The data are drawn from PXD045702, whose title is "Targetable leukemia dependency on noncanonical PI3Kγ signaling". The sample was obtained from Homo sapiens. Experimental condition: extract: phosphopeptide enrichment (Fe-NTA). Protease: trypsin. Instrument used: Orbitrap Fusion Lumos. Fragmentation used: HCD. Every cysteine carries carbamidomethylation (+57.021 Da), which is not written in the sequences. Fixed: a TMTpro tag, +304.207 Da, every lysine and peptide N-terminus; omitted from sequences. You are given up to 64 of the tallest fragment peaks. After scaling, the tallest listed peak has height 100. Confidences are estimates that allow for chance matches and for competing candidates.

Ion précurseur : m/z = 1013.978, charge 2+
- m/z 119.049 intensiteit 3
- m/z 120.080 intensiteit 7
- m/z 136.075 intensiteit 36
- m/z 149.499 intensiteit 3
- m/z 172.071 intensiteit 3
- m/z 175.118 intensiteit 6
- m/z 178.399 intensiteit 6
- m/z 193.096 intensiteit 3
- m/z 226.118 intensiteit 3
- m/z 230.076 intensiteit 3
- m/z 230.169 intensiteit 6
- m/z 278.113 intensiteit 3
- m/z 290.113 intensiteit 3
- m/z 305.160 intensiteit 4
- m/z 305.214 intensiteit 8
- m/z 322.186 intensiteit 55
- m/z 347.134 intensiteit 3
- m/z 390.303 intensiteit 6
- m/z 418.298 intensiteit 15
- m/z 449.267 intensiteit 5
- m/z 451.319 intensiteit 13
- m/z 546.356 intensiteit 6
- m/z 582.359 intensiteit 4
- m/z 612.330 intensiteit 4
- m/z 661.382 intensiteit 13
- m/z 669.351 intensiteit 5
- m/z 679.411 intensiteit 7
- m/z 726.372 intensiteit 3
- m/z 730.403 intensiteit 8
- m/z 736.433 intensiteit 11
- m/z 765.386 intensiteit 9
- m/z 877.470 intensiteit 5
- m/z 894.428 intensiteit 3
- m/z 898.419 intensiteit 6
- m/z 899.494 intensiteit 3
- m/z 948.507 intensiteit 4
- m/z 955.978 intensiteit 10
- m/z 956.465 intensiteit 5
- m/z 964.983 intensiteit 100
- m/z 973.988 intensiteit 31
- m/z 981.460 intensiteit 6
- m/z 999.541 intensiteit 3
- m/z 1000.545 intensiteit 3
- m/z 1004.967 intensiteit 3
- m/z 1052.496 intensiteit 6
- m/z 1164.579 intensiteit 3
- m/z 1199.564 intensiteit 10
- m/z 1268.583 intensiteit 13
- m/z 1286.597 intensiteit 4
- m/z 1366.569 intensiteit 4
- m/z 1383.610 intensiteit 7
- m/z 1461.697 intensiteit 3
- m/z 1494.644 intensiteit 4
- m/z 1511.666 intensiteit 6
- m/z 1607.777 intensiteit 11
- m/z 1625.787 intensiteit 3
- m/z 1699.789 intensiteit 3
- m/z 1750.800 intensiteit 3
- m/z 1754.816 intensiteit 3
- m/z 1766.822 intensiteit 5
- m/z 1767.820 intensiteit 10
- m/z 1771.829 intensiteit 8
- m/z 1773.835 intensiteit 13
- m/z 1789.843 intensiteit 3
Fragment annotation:
- y1 +R, 175.12
- y2 +F, 322.19
- y6, 765.39
- y7 +E, 894.43
- y8 +S, 981.46
- y9 +A, 1052.50
- y10 +F, 1199.56
- y11 +S[+79.9663], 1366.57
- b1 +L, 418.30
- b2 +Q, 546.36
- b3 +D, 661.38
- y2-NH3, 305.16
- y11-H3PO4, 1268.58
- y12-H3PO4, 1383.61
- y13-H3PO4, 1511.67
- b4-H3PO4, 730.40
- b5-H3PO4, 877.47
- b6-H3PO4, 948.51
- b8-H3PO4, 1164.58
- b12-H3PO4, 1607.78
- a1, 390.30
- precursor-H3PO4++, 964.98
- precursor-H2O++, 1004.97
- Imm-F, 120.08
- tag ion, 305.21
Top hit: LQDS[+79.9663]FASETNLDFR 99%
Molecular formula: C79[13C]7H133N20[15N]2O32P; Theoretical neutral mass: 2025.9369 Da; Share of listed intensity explained: 56%; Bond coverage: 10 of 13; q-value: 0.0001; Protein match: Nuclear pore complex protein Nup205 (NUP205, Q92621); Location: 1936-1949; Taxon: Homo sapiens